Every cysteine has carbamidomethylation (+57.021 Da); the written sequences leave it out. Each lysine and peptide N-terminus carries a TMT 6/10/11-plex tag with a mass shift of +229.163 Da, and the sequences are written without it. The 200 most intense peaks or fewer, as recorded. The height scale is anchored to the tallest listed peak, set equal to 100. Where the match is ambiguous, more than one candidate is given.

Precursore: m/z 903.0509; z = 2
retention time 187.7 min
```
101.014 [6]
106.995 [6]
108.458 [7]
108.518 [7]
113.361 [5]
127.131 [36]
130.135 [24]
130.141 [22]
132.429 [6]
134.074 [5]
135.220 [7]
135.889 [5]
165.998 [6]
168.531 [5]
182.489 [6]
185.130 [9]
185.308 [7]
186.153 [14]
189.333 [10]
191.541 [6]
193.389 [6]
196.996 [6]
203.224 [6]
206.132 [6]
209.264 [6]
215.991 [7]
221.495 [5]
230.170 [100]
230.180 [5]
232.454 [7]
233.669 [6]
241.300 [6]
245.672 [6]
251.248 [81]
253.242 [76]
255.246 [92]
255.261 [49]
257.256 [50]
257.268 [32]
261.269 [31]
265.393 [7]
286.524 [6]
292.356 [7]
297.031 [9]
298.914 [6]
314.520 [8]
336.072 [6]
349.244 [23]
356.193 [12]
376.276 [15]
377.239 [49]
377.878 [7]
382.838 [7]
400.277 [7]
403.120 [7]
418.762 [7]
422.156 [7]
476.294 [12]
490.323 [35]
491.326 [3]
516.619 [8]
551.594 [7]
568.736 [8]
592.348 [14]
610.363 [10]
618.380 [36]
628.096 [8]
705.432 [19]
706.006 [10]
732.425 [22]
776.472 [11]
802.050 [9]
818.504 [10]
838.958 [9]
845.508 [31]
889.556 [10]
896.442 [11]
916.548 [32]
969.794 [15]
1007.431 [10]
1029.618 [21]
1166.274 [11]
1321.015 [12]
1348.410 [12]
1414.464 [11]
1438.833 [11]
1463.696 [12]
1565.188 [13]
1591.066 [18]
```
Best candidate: FLQNLALALSEK
Conf.: 99%
Modifications: only the fixed ones | Chemical formula: C78[13C]8H143N17[15N]2O22 | Calculated mass: 1804.0864 Da | Precursor mass error: +0.5 ppm | Cleavages seen: 10 of 11 | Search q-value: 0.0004 | Organism: Cyprinodon variegatus | Observed mass: 1804.087 Da
Assigned peaks:
y1	376.276
y3	592.348
y4	705.432
y5	776.472
y6	889.556
b1	377.239
b2	490.323
b3	618.380
b4	732.425
b5	845.508
b6	916.548
a1	349.244
int LQN	356.193
intact tag	230.170
reporter	127.131
reporter	130.135
reporter	130.141
b2 isotope	491.326

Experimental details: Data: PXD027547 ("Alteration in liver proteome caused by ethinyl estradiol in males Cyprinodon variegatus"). Biological source: Cyprinodon variegatus. Experimental condition: run type: fraction series; material: liver; sex: male; TMT mix: 5 ethinyl estradiol 100 ng/L pools and 5 solvent control (DMSO) pools; time: 7 days exposure. The digest was prepared with trypsin. The instrument in this experiment was LTQ Orbitrap Elite.